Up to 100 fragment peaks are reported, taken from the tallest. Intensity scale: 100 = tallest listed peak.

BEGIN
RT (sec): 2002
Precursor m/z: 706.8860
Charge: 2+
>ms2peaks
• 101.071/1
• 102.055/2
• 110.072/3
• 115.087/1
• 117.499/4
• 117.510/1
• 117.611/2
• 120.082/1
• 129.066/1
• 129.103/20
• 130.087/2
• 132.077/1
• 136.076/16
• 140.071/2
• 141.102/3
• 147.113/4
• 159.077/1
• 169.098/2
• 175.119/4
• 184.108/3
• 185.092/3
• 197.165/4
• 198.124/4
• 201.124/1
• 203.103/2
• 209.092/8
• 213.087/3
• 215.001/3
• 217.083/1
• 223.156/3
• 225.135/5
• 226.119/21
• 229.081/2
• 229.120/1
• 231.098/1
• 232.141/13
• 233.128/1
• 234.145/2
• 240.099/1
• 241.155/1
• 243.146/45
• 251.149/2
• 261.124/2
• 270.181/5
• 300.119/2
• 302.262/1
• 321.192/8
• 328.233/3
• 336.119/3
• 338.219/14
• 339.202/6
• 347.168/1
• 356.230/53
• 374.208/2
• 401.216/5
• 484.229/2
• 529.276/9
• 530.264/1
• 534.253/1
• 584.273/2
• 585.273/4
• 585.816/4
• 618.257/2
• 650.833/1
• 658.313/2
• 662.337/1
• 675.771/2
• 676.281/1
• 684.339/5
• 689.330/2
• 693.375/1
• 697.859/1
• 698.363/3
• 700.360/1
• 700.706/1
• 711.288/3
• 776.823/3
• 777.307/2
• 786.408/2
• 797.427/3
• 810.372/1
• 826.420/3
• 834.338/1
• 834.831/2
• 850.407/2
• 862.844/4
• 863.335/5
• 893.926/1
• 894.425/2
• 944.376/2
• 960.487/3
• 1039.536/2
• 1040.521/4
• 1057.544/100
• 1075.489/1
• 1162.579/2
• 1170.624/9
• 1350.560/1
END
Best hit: NKIPYLVTHDGR (99%)
Mods: none
Precursor mass error: +0.2 ppm
Share of listed intensity explained: 65%
Protein: 40S ribosomal protein S4 (Esi_0162_0045, D7FLZ5)
Position in protein: 134-145
Protein's organism: Ectocarpus siliculosus
Measured neutral mass: 1411.757 Da
Fragment annotation: 1057.544 -> y9 | 356.230 -> b3 | 243.146 -> b2 | 226.119 -> b2-17 | 136.076 -> immonium Y | 338.219 -> b3-18 | 232.141 -> y2 | 529.276 -> y9(2+) | 1170.624 -> y10 | 339.202 -> b3-17 | 684.339 -> y6 | 225.135 -> b2-18 | 585.273 -> y5 | 175.119 -> y1 | 585.816 -> y10(2+) | 1040.521 -> y9-17 | 797.427 -> y7 | 960.487 -> y8 | 110.072 -> immonium H | 328.233 -> a3 | 1039.536 -> y9-18 | 261.124 -> PY internal | 484.229 -> y4 | 374.208 -> IPY internal | 201.124 -> VT internal | 347.168 -> y3 | 233.128 -> PY-28 internal

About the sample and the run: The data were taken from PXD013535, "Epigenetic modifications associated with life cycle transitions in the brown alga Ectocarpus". The sample derives from Ectocarpus siliculosus. Experimental condition: strain: Ec32; material: histones from isolated nuclei; extract: acid-extracted histones, SDS-PAGE gel band, protease digest. The digest was prepared with trypsin. Mass spectrometer Q Exactive HF-X, fragmentation HCD.